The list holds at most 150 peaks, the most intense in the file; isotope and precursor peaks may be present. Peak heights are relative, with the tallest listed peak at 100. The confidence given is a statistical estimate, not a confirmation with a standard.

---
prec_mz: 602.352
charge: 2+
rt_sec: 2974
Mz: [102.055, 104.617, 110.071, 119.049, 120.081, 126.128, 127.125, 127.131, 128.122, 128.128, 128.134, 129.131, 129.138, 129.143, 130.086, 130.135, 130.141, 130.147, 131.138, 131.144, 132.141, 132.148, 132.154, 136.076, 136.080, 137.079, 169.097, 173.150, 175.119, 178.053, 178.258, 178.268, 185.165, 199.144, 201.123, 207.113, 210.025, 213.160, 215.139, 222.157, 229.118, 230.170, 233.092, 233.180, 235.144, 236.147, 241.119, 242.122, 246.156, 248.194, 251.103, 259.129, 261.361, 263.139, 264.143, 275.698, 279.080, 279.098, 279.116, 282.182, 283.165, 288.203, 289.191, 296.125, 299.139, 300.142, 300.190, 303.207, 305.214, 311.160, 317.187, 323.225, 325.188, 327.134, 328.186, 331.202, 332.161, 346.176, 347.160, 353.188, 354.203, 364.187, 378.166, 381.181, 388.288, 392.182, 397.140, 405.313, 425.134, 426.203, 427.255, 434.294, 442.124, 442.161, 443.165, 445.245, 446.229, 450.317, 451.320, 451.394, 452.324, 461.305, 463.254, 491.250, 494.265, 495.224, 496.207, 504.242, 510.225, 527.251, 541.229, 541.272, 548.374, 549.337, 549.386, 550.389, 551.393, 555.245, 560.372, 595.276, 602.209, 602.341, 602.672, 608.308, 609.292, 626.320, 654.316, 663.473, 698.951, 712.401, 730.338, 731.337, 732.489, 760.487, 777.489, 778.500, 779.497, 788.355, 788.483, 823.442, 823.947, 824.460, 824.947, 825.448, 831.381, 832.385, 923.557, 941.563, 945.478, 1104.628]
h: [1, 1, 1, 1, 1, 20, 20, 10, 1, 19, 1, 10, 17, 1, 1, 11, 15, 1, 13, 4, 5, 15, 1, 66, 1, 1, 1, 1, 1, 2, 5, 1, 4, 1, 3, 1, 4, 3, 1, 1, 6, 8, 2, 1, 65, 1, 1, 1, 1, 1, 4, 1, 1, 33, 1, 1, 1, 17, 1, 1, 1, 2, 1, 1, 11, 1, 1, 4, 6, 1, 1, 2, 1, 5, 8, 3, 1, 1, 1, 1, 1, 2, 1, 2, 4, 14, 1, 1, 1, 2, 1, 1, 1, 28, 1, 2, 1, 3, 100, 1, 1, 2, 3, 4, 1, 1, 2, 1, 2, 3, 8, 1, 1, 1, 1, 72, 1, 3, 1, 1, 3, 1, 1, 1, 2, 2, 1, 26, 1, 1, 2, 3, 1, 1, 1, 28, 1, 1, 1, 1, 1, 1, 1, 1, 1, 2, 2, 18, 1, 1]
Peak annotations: 451.320 is y1 +K(+304.21) | 550.389 is y2 +V | 663.473 is y3 +L | 778.500 is y4 +D | 941.563 is y5 +Y | 1104.628 is y6 +Y | 263.139 is b2 +VY | 426.203 is b3 +Y | 541.229 is b4 +D | 654.316 is b5 +L | 434.294 is y1-NH3 | 760.487 is y4-H2O | 923.557 is y5-H2O | 235.144 is a2 | 626.320 is a5 | 185.165 is internal-LV-CO | 201.123 is internal-DL-CO | 213.160 is internal-LV | 229.118 is internal-DL | 251.103 is internal-YD-CO | 279.098 is internal-YD | 299.139 is internal-YY-CO | 327.134 is internal-YY | 328.186 is internal-DLV | 392.182 is internal-YDL | 442.161 is internal-YYD | 491.250 is internal-YDLV | 555.245 is internal-YYDL | 136.076 is immonium Y | 305.214 is tag ion | 126.128 is reporter | 127.125 is reporter | 127.131 is reporter | 128.122 is reporter | 128.128 is reporter | 128.134 is reporter | 129.131 is reporter | 129.138 is reporter | 129.143 is reporter | 130.135 is reporter | 130.141 is reporter | 130.147 is reporter | 131.138 is reporter | 131.144 is reporter | 132.141 is reporter | 132.148 is reporter | 132.154 is reporter | 137.079 is immonium Y iso1 | 236.147 is a2 iso1 | 264.143 is b2 iso1 | 300.142 is internal-YY-CO iso1 | 443.165 is internal-YYD iso1 | 452.324 is y1 iso1 | 551.393 is y2 iso1 | 779.497 is y4 iso1
Rank 1: VYYDLVK(+304.21) - fairly high, 95%
Mods: a TMTpro tag on K7
Calculated monoisotopic mass: 1202.6872 Da
Explained intensity: 85%
Backbone bonds with an ion: 6 of 6
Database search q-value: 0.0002
From protein: 2-oxoglutarate dehydrogenase-like, mitochondrial (Ogdhl, E9Q7L0)
Protein's organism: Mus musculus
Precursor neutral mass: 1202.689 Da
Order taken from the database: none

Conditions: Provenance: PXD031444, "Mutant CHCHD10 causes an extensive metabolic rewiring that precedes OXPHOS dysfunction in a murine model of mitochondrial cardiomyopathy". The sample analysed here came from Mus musculus. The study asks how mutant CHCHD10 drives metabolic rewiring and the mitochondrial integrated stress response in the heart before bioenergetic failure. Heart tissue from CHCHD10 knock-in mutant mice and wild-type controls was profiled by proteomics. The sample: material: heart. The proteins underwent trypsin digestion. For these measurements the instrument was Orbitrap Fusion Lumos and fragmentation was done by HCD.